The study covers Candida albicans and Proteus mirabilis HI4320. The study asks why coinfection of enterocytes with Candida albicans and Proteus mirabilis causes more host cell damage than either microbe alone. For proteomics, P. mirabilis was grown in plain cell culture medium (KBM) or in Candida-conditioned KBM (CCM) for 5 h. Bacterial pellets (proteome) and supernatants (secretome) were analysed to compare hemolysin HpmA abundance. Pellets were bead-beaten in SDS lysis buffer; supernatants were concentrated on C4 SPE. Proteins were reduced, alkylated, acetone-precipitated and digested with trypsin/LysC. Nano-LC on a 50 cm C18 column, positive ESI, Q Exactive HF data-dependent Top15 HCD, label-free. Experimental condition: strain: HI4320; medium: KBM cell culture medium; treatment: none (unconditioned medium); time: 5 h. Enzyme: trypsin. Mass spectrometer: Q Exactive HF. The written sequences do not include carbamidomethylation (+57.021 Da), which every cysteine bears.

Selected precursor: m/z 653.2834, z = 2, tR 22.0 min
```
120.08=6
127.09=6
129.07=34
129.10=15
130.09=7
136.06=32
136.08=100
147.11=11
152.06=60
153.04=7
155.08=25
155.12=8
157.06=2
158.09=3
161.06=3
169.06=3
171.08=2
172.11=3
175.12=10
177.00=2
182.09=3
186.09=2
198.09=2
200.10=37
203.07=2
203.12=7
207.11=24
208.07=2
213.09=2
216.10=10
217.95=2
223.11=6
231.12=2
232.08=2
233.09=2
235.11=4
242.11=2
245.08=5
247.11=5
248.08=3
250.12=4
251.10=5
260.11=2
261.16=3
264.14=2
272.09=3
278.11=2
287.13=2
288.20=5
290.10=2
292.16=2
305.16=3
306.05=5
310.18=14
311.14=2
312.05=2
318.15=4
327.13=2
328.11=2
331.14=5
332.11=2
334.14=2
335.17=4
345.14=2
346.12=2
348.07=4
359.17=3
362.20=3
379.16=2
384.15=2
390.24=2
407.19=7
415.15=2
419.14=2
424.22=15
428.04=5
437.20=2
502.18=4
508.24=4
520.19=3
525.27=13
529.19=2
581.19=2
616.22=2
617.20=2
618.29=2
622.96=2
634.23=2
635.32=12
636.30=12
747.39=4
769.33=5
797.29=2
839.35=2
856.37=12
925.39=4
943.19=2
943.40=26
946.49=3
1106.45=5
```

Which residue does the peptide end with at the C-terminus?
Lysine (K)

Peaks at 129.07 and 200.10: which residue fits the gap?
The gap amounts to 71.03; the matching residue is alanine (A) at residue mass 71.04.

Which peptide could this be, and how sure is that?
GAAYSSDETNYK, near certain, 99%

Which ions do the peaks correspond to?
immonium Y = 136.08; b3 = 200.10; b2 = 129.07; y8 = 943.40; internal AY-CO = 207.11; y1-H2O = 129.10; y3 = 424.22; y2 = 310.18; y4 = 525.27; y7 = 856.37; y5-H2O = 636.30; y1 = 147.11; internal TN = 216.10; y1-NH3 = 130.09; y3-NH3 = 407.19; internal YS-CO = 223.11; y6 = 769.33; internal YS = 251.10; internal DE = 245.08; y8-H2O = 925.39; internal AY = 235.11; internal NY-CO = 250.12; y4-NH3 = 508.24; b3-H2O = 182.09; a3 = 172.11; internal SSD-H2O = 272.09; internal DET-H2O = 328.11; internal NY = 278.11; internal TN-H2O = 198.09; internal YS-H2O = 233.09; internal SDE = 332.11; internal SSDE = 419.14; y2-H2O = 292.16; internal ETN-H2O = 327.13; internal DET = 346.12; internal SSD = 290.10; y7-NH3 = 839.35; internal ETN = 345.14; internal SD = 203.07

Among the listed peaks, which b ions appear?
b2 and b3.